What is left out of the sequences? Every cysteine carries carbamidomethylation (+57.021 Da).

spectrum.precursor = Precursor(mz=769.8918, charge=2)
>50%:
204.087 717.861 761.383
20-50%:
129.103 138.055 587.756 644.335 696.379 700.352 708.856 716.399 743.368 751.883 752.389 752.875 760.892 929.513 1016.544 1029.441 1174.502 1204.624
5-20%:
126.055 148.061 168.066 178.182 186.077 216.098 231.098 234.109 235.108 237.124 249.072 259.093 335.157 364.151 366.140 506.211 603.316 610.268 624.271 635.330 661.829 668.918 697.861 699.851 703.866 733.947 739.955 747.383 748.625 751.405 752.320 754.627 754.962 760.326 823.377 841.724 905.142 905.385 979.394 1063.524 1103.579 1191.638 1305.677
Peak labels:
  216.098 y2-H2O
  234.109 y2
  335.157 y3
  506.211 y5-NH3
  603.316 b5
  610.268 y6
  644.335 b13-H2O^2
  708.856 b14-NH3^2
  716.399 b6
  760.892 prec-H2O^2
  761.383 prec-NH3^2
  823.377 y9
  929.513 b9
  1016.544 b10
  1103.579 b11
  1204.624 b12
  1305.677 b13
What it could be: {"KPTEFIGGVSSTTQS": "99%"}
Calculated mass: 1537.7624 Da
Error: +4.3 ppm
Share of listed intensity explained: 34%
Bond coverage: 7 of 14
Organism: Mus musculus

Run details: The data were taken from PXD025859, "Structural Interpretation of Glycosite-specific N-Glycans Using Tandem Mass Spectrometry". Recorded for this sample: organism: Mus musculus; material: brain; treatment: sialidase. Peptides were generated by digestion with trypsin. The peptide ions were fragmented by HCD; the mass spectrometer was Orbitrap Fusion Lumos.